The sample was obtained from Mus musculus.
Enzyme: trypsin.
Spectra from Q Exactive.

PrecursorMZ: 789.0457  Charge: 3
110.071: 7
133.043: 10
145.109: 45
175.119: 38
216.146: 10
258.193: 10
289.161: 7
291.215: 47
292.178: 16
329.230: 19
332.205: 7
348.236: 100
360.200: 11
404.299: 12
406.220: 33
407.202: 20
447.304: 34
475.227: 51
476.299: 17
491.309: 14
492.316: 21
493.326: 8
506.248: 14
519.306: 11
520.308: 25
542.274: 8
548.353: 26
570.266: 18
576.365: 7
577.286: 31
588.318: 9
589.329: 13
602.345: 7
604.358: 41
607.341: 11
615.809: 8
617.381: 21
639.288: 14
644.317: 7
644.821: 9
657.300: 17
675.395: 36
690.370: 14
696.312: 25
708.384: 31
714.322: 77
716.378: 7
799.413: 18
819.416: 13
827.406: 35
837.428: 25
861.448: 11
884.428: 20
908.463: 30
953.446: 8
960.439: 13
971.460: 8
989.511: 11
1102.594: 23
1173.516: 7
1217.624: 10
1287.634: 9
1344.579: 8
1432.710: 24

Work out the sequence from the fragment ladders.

The precursor sits at m/z 789.0457 with charge 3+, so the neutral mass is 2364.115 Da.

Reading from the C-terminal end, the y series starts at water plus a proton (19.018):
y1 291.215: +272.197 = K(+144.10)
y2 348.236: +57.021 = G
y3 447.304: +99.068 = V
y4 548.353: +101.049 = T
y5 708.384: +160.031 = C(+57.02)
y6 837.428: +129.044 = E
y7 908.463: +71.035 = A
Gap between the last y ion and the whole peptide (MH+): 1456.66 = an open gap

b series, read from the N-terminus, beginning at a proton (1.007):
b1 292.178: +291.171 = F with the terminal +144.10
b2 407.202: +115.024 = D
b3 570.266: +163.064 = Y
b4 657.300: +87.034 = S
b5 714.322: +57.022 = G
b6 827.406: +113.084 = L/I
b7 884.428: +57.022 = G
b8 971.460: +87.032 = S
b10 1173.516: +202.056 = a gap that may be D + S (this step gives no order)
b12 1344.579: +171.063 = a gap that may be G + N (this step gives no order)

Between the cleavages of b 1344.579 and y 908.463, by the precursor mass: 113.09 = L/I

What the steps support is [iTRAQ4plex]-FDYSGLGS(202.056 Da)(171.063 Da)LAEC[Carbamidomethyl]TVGK[iTRAQ4plex]; they leave the rest open. Leu and Ile weigh the same, so both are written L.

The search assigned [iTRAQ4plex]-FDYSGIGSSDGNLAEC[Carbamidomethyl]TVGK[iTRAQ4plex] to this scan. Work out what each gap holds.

SD weighs 202.059, for the gap of 202.056.
GN weighs 171.064, for the gap of 171.063.
Total: 2364.115 Da calculated, 2364.115 Da from the precursor.

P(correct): 99%
Peak assignments:
* 133.043 = imm(C(cam))
* 145.109 = intact tag
* 291.215 = y(1)
* 292.178 = b(1)
* 348.236 = y(2)
* 407.202 = b(2)
* 447.304 = y(3)
* 542.274 = a(3)
* 548.353 = y(4)
* 570.266 = b(3)
* 639.288 = b(4)-H2O
* 657.300 = b(4)
* 690.370 = y(5)-H2O
* 696.312 = b(5)-H2O
* 708.384 = y(5)
* 714.322 = b(5)
* 799.413 = a(6)
* 819.416 = y(6)-H2O
* 827.406 = b(6)
* 837.428 = y(6)
* 884.428 = b(7)
* 908.463 = y(7)
* 953.446 = b(8)-H2O
* 971.460 = b(8)
* 1173.516 = b(10)
* 1344.579 = b(12)